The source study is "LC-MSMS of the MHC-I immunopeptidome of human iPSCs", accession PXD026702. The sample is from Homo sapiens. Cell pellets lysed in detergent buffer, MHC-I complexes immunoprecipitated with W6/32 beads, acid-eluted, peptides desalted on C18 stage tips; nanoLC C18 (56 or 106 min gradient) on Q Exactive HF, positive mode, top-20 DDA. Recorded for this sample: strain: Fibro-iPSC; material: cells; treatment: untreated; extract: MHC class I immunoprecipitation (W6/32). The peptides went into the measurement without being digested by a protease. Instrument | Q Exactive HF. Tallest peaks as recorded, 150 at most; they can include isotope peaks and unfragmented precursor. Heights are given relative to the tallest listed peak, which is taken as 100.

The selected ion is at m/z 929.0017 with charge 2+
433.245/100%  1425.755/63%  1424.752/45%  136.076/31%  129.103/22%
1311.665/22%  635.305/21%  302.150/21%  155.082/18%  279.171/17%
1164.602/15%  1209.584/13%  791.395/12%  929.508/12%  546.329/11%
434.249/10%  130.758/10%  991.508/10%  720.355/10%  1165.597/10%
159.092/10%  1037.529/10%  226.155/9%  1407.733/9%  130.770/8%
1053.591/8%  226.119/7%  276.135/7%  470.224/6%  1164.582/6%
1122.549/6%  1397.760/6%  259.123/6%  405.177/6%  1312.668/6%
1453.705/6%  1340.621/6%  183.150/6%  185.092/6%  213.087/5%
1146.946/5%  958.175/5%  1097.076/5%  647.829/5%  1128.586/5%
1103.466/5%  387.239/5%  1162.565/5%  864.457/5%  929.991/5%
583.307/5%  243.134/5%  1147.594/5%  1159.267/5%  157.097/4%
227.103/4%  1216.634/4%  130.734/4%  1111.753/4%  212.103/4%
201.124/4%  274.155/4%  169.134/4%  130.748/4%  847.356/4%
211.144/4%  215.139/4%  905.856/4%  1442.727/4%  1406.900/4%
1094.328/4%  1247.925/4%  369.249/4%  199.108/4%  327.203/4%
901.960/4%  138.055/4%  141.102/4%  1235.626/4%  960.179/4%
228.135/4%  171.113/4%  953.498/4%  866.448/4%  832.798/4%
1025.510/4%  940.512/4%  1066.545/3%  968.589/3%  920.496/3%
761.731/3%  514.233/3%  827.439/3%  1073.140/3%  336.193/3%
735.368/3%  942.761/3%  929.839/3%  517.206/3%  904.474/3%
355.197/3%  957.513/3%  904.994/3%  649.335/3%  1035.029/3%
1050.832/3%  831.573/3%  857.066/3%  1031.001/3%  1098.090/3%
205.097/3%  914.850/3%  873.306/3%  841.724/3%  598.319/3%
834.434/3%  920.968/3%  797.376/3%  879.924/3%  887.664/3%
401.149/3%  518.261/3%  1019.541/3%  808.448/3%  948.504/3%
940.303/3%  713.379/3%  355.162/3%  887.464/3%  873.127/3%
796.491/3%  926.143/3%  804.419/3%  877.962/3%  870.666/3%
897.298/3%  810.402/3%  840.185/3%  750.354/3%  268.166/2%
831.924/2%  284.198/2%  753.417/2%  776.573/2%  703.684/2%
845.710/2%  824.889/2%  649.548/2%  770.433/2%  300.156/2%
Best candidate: SPTSPKPGVNAQFLPGFL
Match confidence: 90%
Modified residues: none
Chemical formula: C87H133N21O24
Calculated monoisotopic mass: 1855.9832 Da
Error: +3.0 ppm
Cleavages seen: 8 of 17
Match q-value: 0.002
From protein: Nucleoporin NUP35 (NUP35, Q8NFH5)
Location: 22-39
Observed mass: 1855.989 Da
Peak identities:
m/z 157.097: a2
m/z 185.092: b2
m/z 268.166: int LPG
m/z 279.171: y2
m/z 302.150: int PGF
m/z 336.193: y3
m/z 355.162: b4-H2O
m/z 433.245: y4
m/z 434.249: y4 iso1
m/z 470.224: b5
m/z 546.329: y5
m/z 598.319: b6
m/z 647.829: b13-NH3^2+
m/z 735.368: b8-NH3
m/z 834.434: b9-NH3
m/z 1164.602: b12
m/z 1165.597: b12 iso1
m/z 1311.665: b13
m/z 1312.668: b13 iso1
m/z 1407.733: b14-NH3
m/z 1424.752: b14
m/z 1425.755: b14 iso1